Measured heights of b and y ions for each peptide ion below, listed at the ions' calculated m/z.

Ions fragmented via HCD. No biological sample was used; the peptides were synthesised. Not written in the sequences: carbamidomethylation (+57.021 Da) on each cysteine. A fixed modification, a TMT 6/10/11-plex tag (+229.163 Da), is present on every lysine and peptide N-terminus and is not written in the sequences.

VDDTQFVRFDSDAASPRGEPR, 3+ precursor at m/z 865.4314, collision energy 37
175.119; 48 [y1]
272.172; 100 [y2]
329.239; 12 [b1]
356.198; 3 [y6++]
444.266; 21 [b2]
458.236; 11 [y4]
470.752; 25 [y9++]
559.292; 40 [b3]
571.781; 14 [y11++]
595.822; 7 [b8++]
660.340; 5 [b4]
711.390; 3 [y6]
726.870; 27 [b10++]
788.399; 16 [b5]
827.899; 27 [b12++]
863.418; 5 [b13++]
935.467; 7 [b6]
940.496; 16 [y9]
942.452; 6 [b15++]
1018.501; 5 [y18++]
1034.536; 4 [b7]
1076.014; 3 [y19++]
1142.555; 8 [y11]
1162.061; 8 [b19++]

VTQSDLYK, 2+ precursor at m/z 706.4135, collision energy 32
329.239; 88 [b1]
376.276; 50 [y1]
430.286; 29 [b2]
539.339; 32 [y2]
558.345; 24 [b3]
645.377; 14 [b4]
652.423; 91 [y3]
760.404; 100 [b5]
767.450; 18 [y4]
854.482; 33 [y5]
873.488; 27 [b6]
982.541; 22 [y6]
1036.551; 24 [b7]
1083.588; 86 [y7]

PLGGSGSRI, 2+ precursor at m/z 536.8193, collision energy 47
132.102; 25 [y1]
288.203; 16 [y2]
327.223; 13 [b1]
375.235; 5 [y3]
432.257; 12 [y4]
440.307; 72 [b2]
471.272; 46 [b8++]
497.328; 49 [b3]
519.289; 11 [y5]
554.350; 72 [b4]
576.310; 16 [y6]
633.331; 100 [y7]
641.382; 63 [b5]
698.403; 82 [b6]
746.416; 31 [y8]